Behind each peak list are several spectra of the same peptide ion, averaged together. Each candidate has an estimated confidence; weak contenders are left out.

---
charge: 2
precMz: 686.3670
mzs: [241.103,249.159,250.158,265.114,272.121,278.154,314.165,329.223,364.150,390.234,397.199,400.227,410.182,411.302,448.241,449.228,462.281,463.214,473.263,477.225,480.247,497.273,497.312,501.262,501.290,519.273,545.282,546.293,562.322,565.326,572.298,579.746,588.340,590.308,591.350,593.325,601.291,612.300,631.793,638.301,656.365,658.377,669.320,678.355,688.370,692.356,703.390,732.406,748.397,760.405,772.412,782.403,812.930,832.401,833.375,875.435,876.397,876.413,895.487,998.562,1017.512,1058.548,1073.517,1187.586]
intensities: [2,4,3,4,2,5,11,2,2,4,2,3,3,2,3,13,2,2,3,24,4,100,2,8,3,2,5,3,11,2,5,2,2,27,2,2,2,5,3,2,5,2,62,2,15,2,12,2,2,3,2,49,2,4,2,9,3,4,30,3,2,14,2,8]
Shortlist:
1. IAEYLIGDPPQR 99%
Modifications: none; Bond coverage: 8 of 11; Residues the ladder does not order: I1-A2, P10-R12
Peaks accounted for: 314.165 = b3 | 364.150 = int(AEY) | 390.234 = int(YLI) | 400.227 = y3 | 448.241 = y8²⁺ | 449.228 = a4 | 477.225 = b4 | 480.247 = y4-NH3 | 497.273 = y4 | 519.273 = int(EYLI) | 562.322 = a5 | 572.298 = b5-H2O | 590.308 = b5 | 612.300 = y5 | 669.320 = y6 | 703.390 = b6 | 732.406 = a7 | 760.405 = b7 | 782.403 = y7 | 875.435 = b8 | 895.487 = y8 | 1058.548 = y9 | 1187.586 = y10

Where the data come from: Organism: Zea mays. Fragmented by CID.